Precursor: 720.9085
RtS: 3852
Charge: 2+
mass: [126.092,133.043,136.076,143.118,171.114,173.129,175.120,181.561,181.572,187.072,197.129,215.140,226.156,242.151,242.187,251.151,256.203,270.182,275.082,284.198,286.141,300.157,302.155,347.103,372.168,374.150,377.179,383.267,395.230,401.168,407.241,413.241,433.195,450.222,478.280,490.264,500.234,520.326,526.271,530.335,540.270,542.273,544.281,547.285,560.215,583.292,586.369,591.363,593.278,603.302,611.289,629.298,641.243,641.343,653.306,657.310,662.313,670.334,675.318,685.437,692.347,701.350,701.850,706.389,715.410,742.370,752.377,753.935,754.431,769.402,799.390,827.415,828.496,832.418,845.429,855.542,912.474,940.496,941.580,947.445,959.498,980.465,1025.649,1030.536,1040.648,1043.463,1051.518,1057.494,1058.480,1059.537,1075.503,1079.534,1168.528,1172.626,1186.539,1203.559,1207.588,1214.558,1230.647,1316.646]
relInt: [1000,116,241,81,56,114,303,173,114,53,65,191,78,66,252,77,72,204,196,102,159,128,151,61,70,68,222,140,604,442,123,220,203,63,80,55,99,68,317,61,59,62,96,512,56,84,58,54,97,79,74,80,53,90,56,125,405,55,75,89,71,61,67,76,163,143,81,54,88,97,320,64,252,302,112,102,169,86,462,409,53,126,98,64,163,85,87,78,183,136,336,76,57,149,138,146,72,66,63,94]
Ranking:
* DDK(+42.01)VIIEK(+42.01)LQR - 40%
Fragment matches:
imm K(ac)-NH3: 126.092
y7: 941.580
b3: 401.168
y1: 175.120
y6: 828.496
y8: 1040.648
y5: 715.410
b4: 500.234
imm K(ac): 143.118
y4: 586.369

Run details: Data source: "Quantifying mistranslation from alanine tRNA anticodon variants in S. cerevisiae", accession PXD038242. Sample origin: Saccharomyces cerevisiae. Experimental condition: material: cells; medium: medium lacking leucine and uracil. The peptides come from proteins digested with trypsin. MS/MS on Orbitrap Eclipse, fragmentation by HCD.